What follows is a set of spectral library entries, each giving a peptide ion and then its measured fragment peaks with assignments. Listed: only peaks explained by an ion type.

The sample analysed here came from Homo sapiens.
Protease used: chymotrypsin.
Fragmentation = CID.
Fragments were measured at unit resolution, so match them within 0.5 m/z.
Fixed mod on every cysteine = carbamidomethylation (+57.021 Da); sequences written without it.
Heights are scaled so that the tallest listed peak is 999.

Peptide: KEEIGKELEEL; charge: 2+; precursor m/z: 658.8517
240.19 | 115 "b_2-H2O"
243.17 | 177 "y_2-H2O"
372.20 | 98 "y_3-H2O"
387.22 | 94 "b_3"
482.31 | 126 "b_4-H2O"
500.29 | 226 "b_4"
557.32 | 148 "b_5"
593.52 | 736 "b_10²⁺"
632.40 | 123 "y_5"
650.24 | 999 "p-H2O²⁺"
685.36 | 161 "b_6"
796.48 | 130 "b_7-H2O"
814.40 | 97 "b_7"
817.45 | 397 "y_7"
818.48 | 216 "y_7 M+1"
927.51 | 237 "b_8"
930.53 | 248 "y_8"
931.47 | 181 "y_8 M+1"
1038.62 | 113 "b_9-H2O"
1039.55 | 114 "b_9-NH3"
1056.59 | 307 "b_9"
1059.51 | 234 "y_9"
1188.60 | 339 "y_10"
1189.61 | 317 "y_10 M+1"
Confidence: firm, 99%

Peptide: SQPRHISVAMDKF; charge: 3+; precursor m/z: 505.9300
216.12 | 92 "b_2"
403.88 | 72 "b_7²⁺"
453.43 | 123 "b_8²⁺"
488.47 | 381 "b_9²⁺"
500.31 | 572 "p-H2O³⁺"
540.29 | 85 "y_4"
554.49 | 56 "b_10²⁺"
606.34 | 100 "b_5"
651.05 | 999 "y_11²⁺"
676.12 | 216 "b_12²⁺"
710.36 | 83 "y_6"
797.37 | 106 "y_7"
798.42 | 61 "y_7 M+1"
Confidence: firm, 99%

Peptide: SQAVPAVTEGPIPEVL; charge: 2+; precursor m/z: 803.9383
287.15 | 98 "b_3"
358.23 | 55 "a_4"
386.22 | 261 "b_4"
387.23 | 25 "b_4 M+1"
457.31 | 232 "y_4"
458.25 | 25 "y_4 M+1"
554.32 | 63 "b_6"
635.36 | 53 "b_7-H2O"
653.35 | 773 "b_7"
654.35 | 127 "b_7 M+1"
667.53 | 22 "y_6"
724.40 | 124 "y_7"
725.42 | 23 "y_7 M+1"
754.41 | 66 "b_8"
755.39 | 16 "b_8 M+1"
794.99 | 35 "p-H2O²⁺"
853.49 | 66 "y_8"
854.47 | 16 "y_8 M+1"
883.47 | 100 "b_9"
884.45 | 21 "b_9 M+1"
940.44 | 28 "b_10"
954.53 | 999 "y_9"
955.53 | 270 "y_9 M+1"
1053.59 | 55 "y_10"
1054.61 | 16 "y_10 M+1"
1150.64 | 452 "b_12"
1151.61 | 127 "b_12 M+1"
1221.65 | 763 "y_12"
1222.64 | 278 "y_12 M+1"
1376.73 | 47 "b_14"
1377.65 | 15 "b_14 M+1"
Confidence: firm, 99%

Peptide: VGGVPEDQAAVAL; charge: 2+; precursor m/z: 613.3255
203.17 | 226 "y_2"
302.23 | 54 "y_3"
313.25 | 134 "b_4"
373.27 | 27 "y_4"
444.31 | 36 "y_5"
604.28 | 276 "p-H2O²⁺"
782.44 | 111 "b_8"
853.44 | 93 "b_9"
854.39 | 28 "b_9 M+1"
895.43 | 62 "y_9-H2O"
913.45 | 354 "y_9"
914.44 | 115 "y_9 M+1"
924.44 | 242 "b_10"
925.41 | 60 "b_10 M+1"
994.46 | 144 "y_10-H2O"
1023.52 | 999 "b_11"
1024.52 | 353 "b_11 M+1"
1094.54 | 147 "b_12"
1095.53 | 42 "b_12 M+1"
Confidence: firm, 99%